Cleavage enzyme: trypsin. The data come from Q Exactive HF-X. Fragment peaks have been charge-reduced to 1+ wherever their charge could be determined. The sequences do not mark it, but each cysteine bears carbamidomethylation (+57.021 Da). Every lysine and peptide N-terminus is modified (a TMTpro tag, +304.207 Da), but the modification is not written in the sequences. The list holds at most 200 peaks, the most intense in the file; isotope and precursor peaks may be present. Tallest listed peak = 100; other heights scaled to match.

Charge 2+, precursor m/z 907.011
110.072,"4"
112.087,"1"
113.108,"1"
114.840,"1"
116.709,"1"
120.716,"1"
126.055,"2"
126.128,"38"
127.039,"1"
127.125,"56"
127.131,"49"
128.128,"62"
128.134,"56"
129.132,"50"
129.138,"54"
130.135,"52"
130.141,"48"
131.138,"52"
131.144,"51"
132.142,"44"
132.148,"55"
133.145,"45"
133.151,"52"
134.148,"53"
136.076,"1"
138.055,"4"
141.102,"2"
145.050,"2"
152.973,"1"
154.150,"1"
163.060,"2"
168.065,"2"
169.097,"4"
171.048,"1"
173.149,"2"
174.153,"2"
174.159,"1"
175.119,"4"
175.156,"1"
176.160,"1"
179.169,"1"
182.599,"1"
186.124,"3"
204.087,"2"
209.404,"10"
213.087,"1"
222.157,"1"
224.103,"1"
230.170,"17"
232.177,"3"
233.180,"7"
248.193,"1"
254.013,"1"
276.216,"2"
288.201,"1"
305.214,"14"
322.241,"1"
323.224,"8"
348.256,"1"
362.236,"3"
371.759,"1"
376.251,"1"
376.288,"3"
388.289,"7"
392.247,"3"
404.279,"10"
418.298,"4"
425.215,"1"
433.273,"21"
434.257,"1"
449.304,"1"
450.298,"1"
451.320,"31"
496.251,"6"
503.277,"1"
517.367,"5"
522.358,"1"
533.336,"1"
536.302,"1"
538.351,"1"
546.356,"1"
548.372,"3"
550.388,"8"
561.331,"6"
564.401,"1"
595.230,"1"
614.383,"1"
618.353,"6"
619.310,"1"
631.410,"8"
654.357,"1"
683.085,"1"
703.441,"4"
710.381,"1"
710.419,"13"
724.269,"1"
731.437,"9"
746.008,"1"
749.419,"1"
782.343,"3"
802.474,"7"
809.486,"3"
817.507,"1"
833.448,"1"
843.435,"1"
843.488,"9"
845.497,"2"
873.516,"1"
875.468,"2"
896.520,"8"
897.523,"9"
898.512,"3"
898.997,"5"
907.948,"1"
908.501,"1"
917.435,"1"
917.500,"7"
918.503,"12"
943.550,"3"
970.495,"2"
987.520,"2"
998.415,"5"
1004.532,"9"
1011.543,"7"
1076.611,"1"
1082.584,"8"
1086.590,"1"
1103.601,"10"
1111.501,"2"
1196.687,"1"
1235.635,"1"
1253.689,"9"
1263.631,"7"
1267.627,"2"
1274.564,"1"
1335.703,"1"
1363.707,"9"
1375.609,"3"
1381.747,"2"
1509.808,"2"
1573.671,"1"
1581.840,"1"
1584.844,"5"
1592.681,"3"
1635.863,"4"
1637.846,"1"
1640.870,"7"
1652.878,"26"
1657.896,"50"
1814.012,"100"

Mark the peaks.
y1 +K = 451.320 | y2 +V = 550.388 | y3 +C = 710.419 | y4 +V = 809.486 | y5 +S = 896.520 | y6 +D = 1011.543 | y7 +A = 1082.584 | b1 +Q = 433.273 | b2 +Q = 561.331 | b3 +G = 618.353 | b4 +L = 731.437 | b5 +A = 802.474 | b6 +D = 917.500 | b7 +S = 1004.532 | b8 +V = 1103.601 | b9 +C = 1263.631 | a2 = 533.336 | a4 = 703.441 | a9 = 1235.635 | intact tag = 305.214 | reporter = 126.128 | reporter = 127.125 | reporter = 127.131 | reporter = 128.128 | reporter = 128.134 | reporter = 129.132 | reporter = 129.138 | reporter = 130.135 | reporter = 130.141 | reporter = 131.138 | reporter = 131.144 | reporter = 132.142 | reporter = 132.148 | reporter = 133.145 | reporter = 133.151 | reporter = 134.148 | y5 M+1 = 897.523

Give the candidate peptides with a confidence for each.
QQGLADSVCVK - 99%

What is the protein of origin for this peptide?
Rho family-interacting cell polarization regulator 1 (RIPOR1, A0A9F2RB80), residues 786 to 796.

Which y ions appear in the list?
y1, y2, y3, y4, y5, y6 and y7.

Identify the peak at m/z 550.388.
The peak at m/z 550.388 is assigned to y2, which represents the last 2 residues (VK), charge 1+.

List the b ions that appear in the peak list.
b1, b2, b3, b4, b5, b6, b7, b8 and b9.